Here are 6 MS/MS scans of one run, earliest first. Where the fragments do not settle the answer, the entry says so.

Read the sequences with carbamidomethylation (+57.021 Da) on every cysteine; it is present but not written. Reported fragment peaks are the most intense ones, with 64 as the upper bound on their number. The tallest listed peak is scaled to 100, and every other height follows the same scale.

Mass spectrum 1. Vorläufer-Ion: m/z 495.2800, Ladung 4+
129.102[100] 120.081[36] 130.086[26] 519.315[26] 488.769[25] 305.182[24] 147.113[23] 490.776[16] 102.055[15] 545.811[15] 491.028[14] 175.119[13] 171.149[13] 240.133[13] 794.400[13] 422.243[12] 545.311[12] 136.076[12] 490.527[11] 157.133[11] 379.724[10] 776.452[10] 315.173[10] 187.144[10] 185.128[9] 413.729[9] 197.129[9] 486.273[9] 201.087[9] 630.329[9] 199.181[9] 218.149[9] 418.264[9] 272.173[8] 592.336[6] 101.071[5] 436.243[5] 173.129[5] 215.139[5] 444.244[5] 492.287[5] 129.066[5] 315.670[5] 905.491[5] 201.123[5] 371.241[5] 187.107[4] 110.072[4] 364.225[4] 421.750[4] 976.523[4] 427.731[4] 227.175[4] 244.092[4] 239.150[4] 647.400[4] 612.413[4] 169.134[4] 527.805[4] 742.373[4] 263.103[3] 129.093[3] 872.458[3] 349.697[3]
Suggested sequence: QKKFDQLLAEEKTISAK isolated at M+1, probability 85%; else QKKFDQ[+0.9840]LLAEEKTISAK, probability 5%
The 1 Da shift has two readings: isotope or deamidation.
Theoretical neutral mass: 1976.0942 Da
Intensity explained: 79%
Cleavages seen: 10 of 16
Stretches of unproven order: Q1-L7
Fragment annotation (top candidate): 101.07 [a1], 102.06 [immonium E], 120.08 [immonium F], 129.10 [y1-H2O], 130.09 [y1-NH3], 147.11 [y1], 157.13 [internal-LA-CO], 185.13 [internal-LA], 187.14 [internal-TI-CO], 197.13 [internal-TI-H2O], 199.18 [internal-LL-CO], 201.09 [internal-AE], 201.12 [y2-NH3], 215.14 [internal-TI], 218.15 [y2], 227.18 [internal-LL], 239.15 [b2-H2O], 240.13 [b2-NH3], 244.09 [internal-DQ], 263.10 [internal-FD], 305.18 [y3], 315.17 [b5-H2O++], 315.67 [b5-NH3++], 379.72 [y7-H2O++], 418.26 [y4], 436.24 [b7-NH3++], 444.24 [b11+++], 488.77 [y9++], 490.53 [p-H2O++++], 490.78 [p-NH3++++], 491.03 [p-NH3++++ isotope], 492.29 [b8-H2O++], 519.32 [y5], 527.81 [b9-H2O++], 545.31 [y10++], 545.81 [y10++ isotope], 592.34 [b10-H2O++], 630.33 [b5-NH3], 647.40 [y6], 776.45 [y7], 905.49 [y8], 976.52 [y9]

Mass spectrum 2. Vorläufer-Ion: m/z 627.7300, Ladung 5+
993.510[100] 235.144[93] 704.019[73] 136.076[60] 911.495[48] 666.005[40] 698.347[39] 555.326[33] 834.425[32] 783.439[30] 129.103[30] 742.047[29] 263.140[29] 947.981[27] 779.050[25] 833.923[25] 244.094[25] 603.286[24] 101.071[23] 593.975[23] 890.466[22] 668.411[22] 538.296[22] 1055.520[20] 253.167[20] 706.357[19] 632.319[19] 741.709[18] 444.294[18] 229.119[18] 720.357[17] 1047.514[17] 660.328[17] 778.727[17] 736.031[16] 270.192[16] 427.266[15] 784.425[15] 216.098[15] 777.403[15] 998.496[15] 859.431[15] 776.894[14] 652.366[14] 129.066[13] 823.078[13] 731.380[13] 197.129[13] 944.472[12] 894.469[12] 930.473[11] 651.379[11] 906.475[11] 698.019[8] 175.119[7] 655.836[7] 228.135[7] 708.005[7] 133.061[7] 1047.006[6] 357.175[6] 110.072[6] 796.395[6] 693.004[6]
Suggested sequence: KANLQIDQINTDLNLERSHAQKNENAR isolated at M+1, probability 90%
Theoretical neutral mass: 3132.6024 Da
Intensity explained: 56%
Cleavages seen: 18 of 26
Stretches of unproven order: K1-L4, R17-H19, N23-A26
Fragment annotation: 101.07 [immonium Q], 110.07 [immonium H], 175.12 [y1], 216.10 [internal-NT], 228.14 [internal-NL], 229.12 [internal-ID], 244.09 [internal-DQ], 357.18 [internal-QID], 427.27 [b4], 538.30 [b5-NH3], 555.33 [b5], 593.98 [y15+++], 603.29 [y5], 632.32 [y16+++], 651.38 [b6-NH3], 655.84 [y11++], 666.01 [y17+++], 668.41 [b6], 704.02 [y18+++], 720.36 [y12++], 731.38 [y6], 741.71 [y19+++], 742.05 [y19+++ isotope], 776.89 [y13++], 777.40 [y13++ isotope], 783.44 [b7], 833.92 [y14++], 834.43 [y14++ isotope], 859.43 [y7], 890.47 [y15++], 894.47 [b8-NH3], 911.50 [b8], 930.47 [y8], 947.98 [y16++], 998.50 [y17++], 1047.01 [y18-NH3++], 1047.51 [y18-NH3++ isotope], 1055.52 [y18++]

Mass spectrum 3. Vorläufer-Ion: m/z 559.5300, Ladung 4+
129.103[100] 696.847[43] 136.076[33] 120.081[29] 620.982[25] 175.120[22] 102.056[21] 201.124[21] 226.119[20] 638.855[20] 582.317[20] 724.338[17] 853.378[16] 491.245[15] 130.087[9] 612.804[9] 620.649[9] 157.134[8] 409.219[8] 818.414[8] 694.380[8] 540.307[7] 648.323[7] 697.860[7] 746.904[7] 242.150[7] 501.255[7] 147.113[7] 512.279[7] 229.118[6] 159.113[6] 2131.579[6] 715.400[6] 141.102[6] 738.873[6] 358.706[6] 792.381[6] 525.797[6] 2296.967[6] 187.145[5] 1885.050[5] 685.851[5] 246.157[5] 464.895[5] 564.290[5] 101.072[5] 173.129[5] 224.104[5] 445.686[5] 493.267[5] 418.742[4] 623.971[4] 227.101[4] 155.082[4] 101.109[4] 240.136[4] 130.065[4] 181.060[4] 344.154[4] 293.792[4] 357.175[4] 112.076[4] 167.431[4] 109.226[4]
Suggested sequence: EDLQ[+0.9840]LDKPASGVKEEWYAR, probability 70%; else EDLQLDKPASGVKEEWYAR isolated at M+1, probability 30%
The 1 Da shift has two readings: isotope or deamidation.
Fragment annotation (top candidate): 101.11 [immonium K], 102.06 [a1], 136.08 [immonium Y], 175.12 [y1], 246.16 [y2], 409.22 [y3], 464.90 [y12+++], 491.25 [y7++], 612.80 [y10++], 648.32 [y11++], 696.85 [y12++], 724.34 [y5], 818.41 [y14++], 853.38 [y6]

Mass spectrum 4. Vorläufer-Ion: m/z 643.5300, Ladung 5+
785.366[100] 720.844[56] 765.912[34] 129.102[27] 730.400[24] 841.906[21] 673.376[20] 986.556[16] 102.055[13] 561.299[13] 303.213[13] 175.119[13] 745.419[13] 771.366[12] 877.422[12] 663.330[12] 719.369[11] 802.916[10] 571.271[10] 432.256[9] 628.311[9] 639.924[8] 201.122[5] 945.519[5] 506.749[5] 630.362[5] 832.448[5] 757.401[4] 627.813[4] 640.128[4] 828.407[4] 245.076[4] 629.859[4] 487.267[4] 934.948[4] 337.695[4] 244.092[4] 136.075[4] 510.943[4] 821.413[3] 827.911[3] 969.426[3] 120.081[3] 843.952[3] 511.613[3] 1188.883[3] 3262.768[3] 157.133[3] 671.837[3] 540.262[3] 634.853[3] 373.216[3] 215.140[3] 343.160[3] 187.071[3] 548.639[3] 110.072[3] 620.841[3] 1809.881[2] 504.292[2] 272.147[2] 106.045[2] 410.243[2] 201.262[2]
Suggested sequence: RQAQQERDELADEIANSSGKGALALEEKR isolated at M+1, probability 90%
Theoretical neutral mass: 3211.6181 Da
Intensity explained: 75%
Cleavages seen: 17 of 28
Stretches of unproven order: R1-D8, S18-K20, G21-L23
Fragment annotation: 102.06 [immonium E], 175.12 [y1], 187.07 [internal-AD], 245.08 [internal-DE], 272.15 [y4-H2O++], 303.21 [y2], 337.70 [y5++], 373.22 [y6++], 432.26 [y3], 487.27 [y14+++], 506.75 [b8++], 510.94 [y15+++], 548.64 [y16+++], 561.30 [y4], 571.27 [b9++], 627.81 [b10++], 628.31 [b10++ isotope], 629.86 [y12++], 630.36 [y12++ isotope], 639.92 [p-NH3^5], 640.13 [p-NH3^5 isotope], 663.33 [b11++], 673.38 [y13++], 720.84 [b12++], 730.40 [y14++], 745.42 [y6], 757.40 [y15-NH3++], 765.91 [y15++], 785.37 [b13++], 841.91 [b14++], 877.42 [b15++], 986.56 [y9]

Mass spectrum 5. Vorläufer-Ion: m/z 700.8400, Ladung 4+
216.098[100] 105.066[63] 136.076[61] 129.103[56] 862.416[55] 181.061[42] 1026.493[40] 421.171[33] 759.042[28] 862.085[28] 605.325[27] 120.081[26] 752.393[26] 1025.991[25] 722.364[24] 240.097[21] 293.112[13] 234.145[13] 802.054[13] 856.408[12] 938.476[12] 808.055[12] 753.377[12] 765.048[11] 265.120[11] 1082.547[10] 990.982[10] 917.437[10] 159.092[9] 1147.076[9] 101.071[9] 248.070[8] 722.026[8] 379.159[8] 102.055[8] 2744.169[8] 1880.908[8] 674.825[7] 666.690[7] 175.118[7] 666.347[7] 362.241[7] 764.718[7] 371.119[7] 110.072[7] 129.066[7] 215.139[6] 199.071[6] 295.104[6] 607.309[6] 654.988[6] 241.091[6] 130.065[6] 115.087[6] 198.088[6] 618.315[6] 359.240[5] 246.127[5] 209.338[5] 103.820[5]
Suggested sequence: SQYEQLAEQNRKDAEAWFNEKSK isolated at M+1, probability 80%; else SQYEQLAEQN[+0.9840]RKDAEAWFNEKSK, probability 5%
Fragment annotation (top candidate): 101.07 [immonium Q], 102.06 [immonium E], 120.08 [immonium F], 129.10 [y1-H2O], 136.08 [immonium Y], 159.09 [immonium W], 198.09 [b2-H2O], 199.07 [b2-NH3], 216.10 [b2], 234.15 [y2], 362.24 [y3], 379.16 [b3], 421.17 [internal-QYE], 605.33 [y5], 722.03 [y18+++], 722.36 [y18+++ isotope], 752.39 [y6], 764.72 [y19+++], 765.05 [y19+++ isotope], 862.09 [y21+++], 862.42 [y21+++ isotope], 917.44 [y15-NH3++], 938.48 [y7], 1025.99 [y17++], 1026.49 [y17++ isotope], 1082.55 [y18++]

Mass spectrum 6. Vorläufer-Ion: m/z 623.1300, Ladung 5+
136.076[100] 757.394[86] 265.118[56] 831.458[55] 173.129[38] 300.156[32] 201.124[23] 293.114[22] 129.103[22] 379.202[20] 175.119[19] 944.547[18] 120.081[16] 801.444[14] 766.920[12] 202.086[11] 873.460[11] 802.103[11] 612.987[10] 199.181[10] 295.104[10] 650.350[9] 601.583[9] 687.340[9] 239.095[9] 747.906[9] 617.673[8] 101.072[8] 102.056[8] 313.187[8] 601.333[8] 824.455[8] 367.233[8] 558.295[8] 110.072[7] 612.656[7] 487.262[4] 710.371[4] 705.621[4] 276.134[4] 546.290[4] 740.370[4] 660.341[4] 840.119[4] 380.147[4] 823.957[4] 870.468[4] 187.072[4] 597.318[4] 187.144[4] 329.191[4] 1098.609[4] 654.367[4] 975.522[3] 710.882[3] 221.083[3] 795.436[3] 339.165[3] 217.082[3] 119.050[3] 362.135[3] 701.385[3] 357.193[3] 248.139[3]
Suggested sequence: YESLTDPSKLDSGKELHINLIPNKQDR isolated at M+1, probability 90%
Theoretical neutral mass: 3109.6044 Da
Intensity explained: 55%
Cleavages seen: 10 of 26
Stretches of unproven order: Y1-E2, T5-D6, P7-K14, E15-L20, K24-D26
Fragment annotation: 101.07 [immonium Q], 102.06 [immonium E], 110.07 [immonium H], 136.08 [immonium Y], 173.13 [internal-SL-CO], 175.12 [y1], 201.12 [internal-SL], 217.08 [internal-ES], 265.12 [a2], 293.11 [b2], 313.19 [internal-PSK], 362.14 [b3-H2O], 379.20 [y6++], 380.15 [b3], 546.29 [y4], 660.34 [y5], 740.37 [y6-NH3], 757.39 [y6], 795.44 [y13++], 801.44 [y21+++], 870.47 [y7], 873.46 [y23+++]

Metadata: Source organism: Homo sapiens. Conditions of this sample: material: peripheral blood mononuclear cells; treatment: inflammatory stimulation plus dexamethasone; extract: cytoplasmic proteins. Protease for the digest: trypsin. Fragmentation was done with HCD.